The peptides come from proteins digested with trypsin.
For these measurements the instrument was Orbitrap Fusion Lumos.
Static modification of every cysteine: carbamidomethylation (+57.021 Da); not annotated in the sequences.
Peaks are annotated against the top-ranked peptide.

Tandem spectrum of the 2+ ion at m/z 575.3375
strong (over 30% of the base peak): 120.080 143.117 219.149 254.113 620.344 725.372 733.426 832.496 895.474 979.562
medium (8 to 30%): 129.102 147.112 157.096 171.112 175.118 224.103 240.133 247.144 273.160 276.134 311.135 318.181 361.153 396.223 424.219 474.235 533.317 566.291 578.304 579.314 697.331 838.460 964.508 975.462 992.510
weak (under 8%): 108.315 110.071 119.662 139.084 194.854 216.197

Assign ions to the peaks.
147.112: y(1) +K; 533.317: y(4) +CLL; 620.344: y(5) +S; 733.426: y(6) +L; 832.496: y(7) +V; 979.562: y(8) +F; 171.112: b(2) +AV; 318.181: b(3) +F; 129.102: y(1)-H2O; 143.117: a(2); 219.149: internal VF-CO; 247.144: internal VF; 361.153: internal LSC; 474.235: internal LSCL; 120.080: imm F

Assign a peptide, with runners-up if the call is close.
AVFVLSCLLK (confidence 99%)

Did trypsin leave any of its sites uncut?
None.

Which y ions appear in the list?
y1, y4, y5, y6, y7 and y8.